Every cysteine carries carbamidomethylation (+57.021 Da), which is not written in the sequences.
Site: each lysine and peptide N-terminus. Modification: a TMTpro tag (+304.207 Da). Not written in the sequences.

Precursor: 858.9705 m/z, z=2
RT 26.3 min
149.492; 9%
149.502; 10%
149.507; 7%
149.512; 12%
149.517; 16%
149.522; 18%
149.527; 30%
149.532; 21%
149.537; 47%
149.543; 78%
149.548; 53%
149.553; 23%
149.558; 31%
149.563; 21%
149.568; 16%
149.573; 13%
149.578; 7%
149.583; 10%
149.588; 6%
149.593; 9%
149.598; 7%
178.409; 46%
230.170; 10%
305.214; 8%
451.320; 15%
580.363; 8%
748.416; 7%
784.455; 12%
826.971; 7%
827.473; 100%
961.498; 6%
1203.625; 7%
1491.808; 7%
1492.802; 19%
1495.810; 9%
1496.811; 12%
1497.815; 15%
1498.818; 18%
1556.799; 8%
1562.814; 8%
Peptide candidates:
#1 SNLEM(+15.99)EIEK - 90%
Modified residues: oxidation on M5
Calculated mass: 1715.9261 Da
Intensity explained: 6%
Bond coverage: 3 of 8
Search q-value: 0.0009
Source protein: CD2-associated protein (CD2AP, Q9Y5K6)
Protein positions: 623-631
Species: Homo sapiens
Measured neutral mass: 1715.926 Da
Matched peaks:
149.492; 9% = ?
149.502; 10% = ?
149.507; 7% = ?
149.512; 12% = ?
149.517; 16% = ?
149.522; 18% = ?
149.527; 30% = ?
149.532; 21% = ?
149.537; 47% = ?
149.543; 78% = ?
149.548; 53% = ?
149.553; 23% = ?
149.558; 31% = ?
149.563; 21% = ?
149.568; 16% = ?
149.573; 13% = ?
149.578; 7% = ?
149.583; 10% = ?
149.588; 6% = ?
149.593; 9% = ?
149.598; 7% = ?
178.409; 46% = ?
230.170; 10% = ?
305.214; 8% = whole tag
451.320; 15% = y1
580.363; 8% = y2
748.416; 7% = b4
784.455; 12% = ?
826.971; 7% = p-64^2+
827.473; 100% = ?
961.498; 6% = ?
1203.625; 7% = ?
1491.808; 7% = ?
1492.802; 19% = ?
1495.810; 9% = ?
1496.811; 12% = ?
1497.815; 15% = ?
1498.818; 18% = ?
1556.799; 8% = ?
1562.814; 8% = ?

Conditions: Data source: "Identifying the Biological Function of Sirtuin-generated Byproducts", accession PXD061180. The sample originates from Homo sapiens. Cleavage enzyme: trypsin. Which instrument and fragmentation? Orbitrap Fusion Lumos and HCD.